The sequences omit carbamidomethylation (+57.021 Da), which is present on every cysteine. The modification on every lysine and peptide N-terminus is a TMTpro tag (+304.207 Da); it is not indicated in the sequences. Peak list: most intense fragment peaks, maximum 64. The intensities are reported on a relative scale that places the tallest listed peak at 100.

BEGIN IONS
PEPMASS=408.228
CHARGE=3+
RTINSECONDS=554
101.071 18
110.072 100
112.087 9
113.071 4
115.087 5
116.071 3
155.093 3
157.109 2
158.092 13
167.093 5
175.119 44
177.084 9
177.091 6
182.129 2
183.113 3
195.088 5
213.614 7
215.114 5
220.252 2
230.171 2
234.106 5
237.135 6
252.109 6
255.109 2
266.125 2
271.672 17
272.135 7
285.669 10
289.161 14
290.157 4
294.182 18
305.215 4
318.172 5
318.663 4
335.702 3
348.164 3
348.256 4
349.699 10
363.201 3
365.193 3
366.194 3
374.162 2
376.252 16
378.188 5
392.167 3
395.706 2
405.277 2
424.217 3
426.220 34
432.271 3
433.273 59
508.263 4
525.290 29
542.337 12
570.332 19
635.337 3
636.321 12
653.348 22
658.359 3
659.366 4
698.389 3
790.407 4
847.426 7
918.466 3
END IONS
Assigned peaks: imm. Q (101.071) | imm. H (110.072) | imm. R-NH3 (112.087) | y1-H2O (157.109) | y1-NH3 (158.092) | int GH-CO (167.093) | y1 (175.119) | int GH (195.088) | y3++ (213.614) | int VH (237.135) | int HN (252.109) | int HQ (266.125) | y2-NH3 (272.135) | b3++ (285.669) | y2 (289.161) | tag ion (305.215) | y5-NH3++ (318.663) | a1 (348.256) | b4++ (349.699) | int HQV (365.193) | b1 (376.252) | y6++ (395.706) | a2 (405.277) | y7++ (424.217) | y3 (426.220) | b2 (433.273) | y4-NH3 (508.263) | y4 (525.290) | a3 (542.337) | b3 (570.332) | y5-NH3 (636.321) | y5 (653.348) | b4 (698.389) | y6 (790.407) | y7 (847.426)
Best candidate: AGHQVHNR
Confidence in the match: high
Mods: only the fixed ones; Calculated monoisotopic mass: 1221.6651 Da; Backbone bonds with an ion: 7 of 7; Order not fixed by the main ion series: none

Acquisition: The material is from Arabidopsis thaliana. Sample conditions: material: seedlings; medium: MS solid medium. Protease for the digest: trypsin. Mass spectrometer: Q Exactive HF. Fragmentation method: HCD.